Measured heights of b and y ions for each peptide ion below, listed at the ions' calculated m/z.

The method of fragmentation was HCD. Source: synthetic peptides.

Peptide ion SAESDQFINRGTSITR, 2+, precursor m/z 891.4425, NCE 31
-----
159.076/0.06 b2
175.119/0.25 y1
276.167/0.05 y2
288.119/0.06 b3
375.151/0.02 b4
509.294/0.02 y9^2+
582.828/0.04 y10^2+
618.237/0.02 b6
634.352/0.13 y6
646.857/1.00 y11^2+
704.371/0.04 y12^2+
747.887/0.27 y13^2+
765.305/0.03 b7
812.408/0.03 y14^2+
847.926/0.02 y15^2+
878.389/0.02 b8
1148.533/0.05 b10
1306.602/0.02 b12
1506.718/0.03 b14
1607.766/0.06 b15
-----

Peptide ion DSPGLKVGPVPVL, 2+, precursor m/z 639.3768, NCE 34
-----
132.102/0.04 y1
203.066/0.06 b2
231.170/0.12 y2
300.119/0.02 b3
328.223/1.00 y3
357.140/0.09 b4
426.235/0.03 b9^2+
470.225/0.10 b5
475.769/0.03 b10^2+
524.295/0.06 b11^2+
538.347/0.06 y11^2+
581.366/0.02 y6
598.320/0.02 b6
697.388/0.13 b7
754.409/0.11 b8
808.529/0.07 y8
851.462/0.03 b9
921.613/0.02 y9
950.531/0.39 b10
978.635/0.04 y10
1075.687/0.05 y11
1146.652/0.01 b12
-----

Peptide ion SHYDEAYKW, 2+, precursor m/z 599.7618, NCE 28
-----
205.097/0.22 y1
225.098/1.00 b2
333.192/0.36 y2
388.162/0.23 b3
496.255/0.07 y3
497.717/0.02 b8^2+
503.188/0.12 b4
556.246/0.20 y8^2+
567.293/0.05 y4
632.231/0.15 b5
696.335/0.06 y5
703.268/0.59 b6
811.362/0.12 y6
866.332/0.57 b7
974.425/0.43 y7
994.427/0.10 b8
-----

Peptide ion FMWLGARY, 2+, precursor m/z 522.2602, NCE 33
-----
182.081/0.02 y1
279.116/0.11 b2
338.182/0.01 y2
409.219/0.03 y3
465.195/0.06 b3
466.241/0.53 y4
578.280/0.02 b4
579.325/0.55 y5
765.404/1.00 y6
896.445/0.14 y7
-----

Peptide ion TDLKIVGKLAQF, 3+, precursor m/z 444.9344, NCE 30
-----
166.086/1.00 y1
217.082/0.56 b2
294.145/0.06 y2
330.166/0.15 b3
332.195/0.05 y6^2+
458.261/0.19 b4
484.811/0.08 b9^2+
502.319/0.11 y9^2+
520.329/0.06 b10^2+
571.345/0.46 b5
584.358/0.06 b11^2+
606.361/0.05 y5
616.374/0.11 y11^2+
663.382/0.36 y6
670.413/0.17 b6
727.435/0.08 b7
762.451/0.20 y7
875.535/0.15 y8
-----

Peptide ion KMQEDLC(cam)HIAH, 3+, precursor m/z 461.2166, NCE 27
-----
156.077/0.99 y1
227.114/0.49 y2
239.132/0.34 y4^2+
260.143/0.10 b2
316.639/0.03 b5^2+
319.147/0.32 y5^2+
340.198/0.34 y3
373.181/0.02 b6^2+
375.689/0.62 y6^2+
388.201/0.06 b3
433.203/0.17 y7^2+
477.257/0.72 y4
497.724/0.19 y8^2+
517.244/0.06 b4
521.726/0.31 b8^2+
561.753/0.40 y9^2+
578.268/0.17 b9^2+
613.786/0.29 b10^2+
627.274/1.00 y10^2+
632.271/0.63 b5
637.287/0.39 y5
745.355/0.30 b6
750.372/0.08 y6
865.398/0.14 y7
905.386/0.13 b7
994.441/0.20 y8
1042.444/0.04 b8
1122.500/0.02 y9
-----

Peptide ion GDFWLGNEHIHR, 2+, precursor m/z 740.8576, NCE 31
-----
175.119/0.23 y1
312.178/0.26 y2
320.124/0.19 b3
425.262/0.10 y3
431.718/0.07 y7^2+
488.260/0.13 y8^2+
506.203/0.17 b4
562.321/0.17 y4
581.299/0.11 y9^2+
619.287/0.05 b5
654.833/0.11 y10^2+
676.309/0.02 b6
691.363/0.08 y5
805.406/0.12 y6
862.428/1.00 y7
919.394/0.01 b8
975.512/0.56 y8
1056.453/0.05 b9
1161.591/0.11 y9
1169.537/0.03 b10
1306.596/0.02 b11
-----

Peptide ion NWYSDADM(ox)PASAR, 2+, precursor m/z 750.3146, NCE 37
-----
175.119/0.36 y1
246.156/0.14 y2
301.130/0.66 b2
333.188/0.18 y3
404.225/0.05 y4
464.193/0.38 b3
501.278/1.00 y5
648.313/0.43 y6
763.340/0.11 y7
834.377/0.21 y8
949.404/0.14 y9
1036.436/0.38 y10
1199.500/0.25 y11
-----

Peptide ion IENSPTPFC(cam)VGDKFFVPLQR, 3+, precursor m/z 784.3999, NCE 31
-----
175.119/0.18 y1
243.134/0.59 b2
257.161/0.03 y4^2+
303.178/0.03 y2
357.177/0.19 b3
444.209/0.07 b4
513.314/0.83 y4
612.383/0.14 y5
733.385/0.15 y12^2+
759.451/0.21 y6
806.919/0.09 y13^2+
855.445/1.00 y14^2+
905.969/0.12 y15^2+
906.520/0.36 y7
954.495/0.61 y16^2+
998.011/0.17 y17^2+
1034.615/0.17 y8
1055.033/0.18 y18^2+
1119.554/0.04 y19^2+
1206.663/0.22 y10
1305.731/0.09 y11
1465.762/0.09 y12
1709.883/0.05 y14
-----

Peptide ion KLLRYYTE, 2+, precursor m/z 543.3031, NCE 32
-----
148.060/0.23 y1
242.186/0.05 b2
249.108/0.28 y2
337.721/0.01 b5^2+
355.270/0.02 b3
412.171/0.02 y3
419.253/0.09 b6^2+
469.777/0.11 b7^2+
511.371/0.07 b4
674.435/0.07 b5
731.336/0.15 y5
837.498/0.21 b6
844.420/0.94 y6
938.546/0.07 b7
957.504/1.00 y7
-----